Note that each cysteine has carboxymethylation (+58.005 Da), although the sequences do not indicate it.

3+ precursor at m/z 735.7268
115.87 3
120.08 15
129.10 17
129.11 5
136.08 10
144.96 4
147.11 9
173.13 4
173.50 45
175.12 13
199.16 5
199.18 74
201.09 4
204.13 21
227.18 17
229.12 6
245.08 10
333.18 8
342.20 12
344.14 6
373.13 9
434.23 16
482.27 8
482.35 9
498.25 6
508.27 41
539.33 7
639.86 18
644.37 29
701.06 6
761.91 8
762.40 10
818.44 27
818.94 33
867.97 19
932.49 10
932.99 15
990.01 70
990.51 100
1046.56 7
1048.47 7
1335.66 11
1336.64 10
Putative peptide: LIDEVIEDTRYTLPLTEGK
Confidence in the match: 99%
Runners-up: none close
Molecular formula: C98H161N23O34; Monoisotopic mass: 2204.1576 Da; Precursor mass error: +0.4 ppm; Explained intensity: 70%; Backbone bonds with an ion: 11 of 18; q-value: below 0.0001; Protein match: Myoferlin (MYOF, Q9NZM1)
Fragment annotation: y1-H2O = 129.10; imm. Y = 136.08; y1 = 147.11; a2 = 199.18; y2 = 204.13; b2 = 227.18; internal ID = 229.12; internal DE = 245.08; y3 = 333.18; b3 = 342.20; y4 = 434.23; internal PLTEG = 498.25; y11++ = 639.86; y6 = 644.37; y14++ = 818.44; y14++ 13C = 818.94; y15++ = 867.97; y16++ = 932.49; y16++ 13C = 932.99; y17++ = 990.01; y17++ 13C = 990.51; y18++ = 1046.56

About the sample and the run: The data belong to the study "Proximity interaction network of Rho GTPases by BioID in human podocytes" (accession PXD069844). Sample from Homo sapiens. Sample conditions: material: immortalized podocytes, streptavidin pulldown; treatment: BioID bait Cdc42; genotype: wild type. The peptides come from proteins digested with trypsin. Instrument: Orbitrap Fusion.